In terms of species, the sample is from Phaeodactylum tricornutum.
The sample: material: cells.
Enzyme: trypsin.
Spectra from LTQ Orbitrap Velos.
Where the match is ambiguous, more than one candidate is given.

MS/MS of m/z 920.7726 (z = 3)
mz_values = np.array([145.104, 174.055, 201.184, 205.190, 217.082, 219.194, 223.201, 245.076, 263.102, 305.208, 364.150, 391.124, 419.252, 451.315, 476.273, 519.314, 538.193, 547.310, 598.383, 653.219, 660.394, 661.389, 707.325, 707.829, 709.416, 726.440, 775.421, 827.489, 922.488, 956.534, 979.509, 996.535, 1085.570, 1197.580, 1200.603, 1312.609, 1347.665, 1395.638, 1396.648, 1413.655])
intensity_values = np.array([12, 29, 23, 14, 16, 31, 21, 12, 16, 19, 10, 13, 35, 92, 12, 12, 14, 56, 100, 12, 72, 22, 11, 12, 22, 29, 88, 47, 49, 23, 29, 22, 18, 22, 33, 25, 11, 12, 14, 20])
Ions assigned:
ion	m/z
y1 +K(itraq8)	451.315
y2 +F	598.383
y3 +Q	726.440
y4 +T	827.489
y5 +E	956.534
y6 +E	1085.570
y7 +D	1200.603
y8 +F	1347.665
b1 +(itraq8)-N	419.252
b2 +G	476.273
b3 +A	547.310
b4 +I	660.394
b5 +D	775.421
b6 +F	922.488
b7 +G	979.509
b8 +W(diox)	1197.580
b9 +D	1312.609
b10 +T	1413.655
y3-NH3	709.416
b10-H2O	1395.638
a3	519.314
internal-DT	217.082
internal-DE	245.076
internal-DF	263.102
internal-DTF	364.150
internal-GW(diox)D	391.124
internal-DFGW(diox)	538.193
tag ion	305.208
b10-H2O 13C	1396.648
Shortlist:
  (itraq8)-NGAIDFGW(diox)DTFDEETQFK(itraq8)	probable
PTMs: an iTRAQ 8-plex tag on the N-terminus, dioxidation on W8 and an iTRAQ 8-plex tag on K18
Molecular formula: C110[13C]14H178N28[15N]2O41
Mass error: -7.8 ppm
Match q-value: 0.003
Neutral mass: 2759.296 Da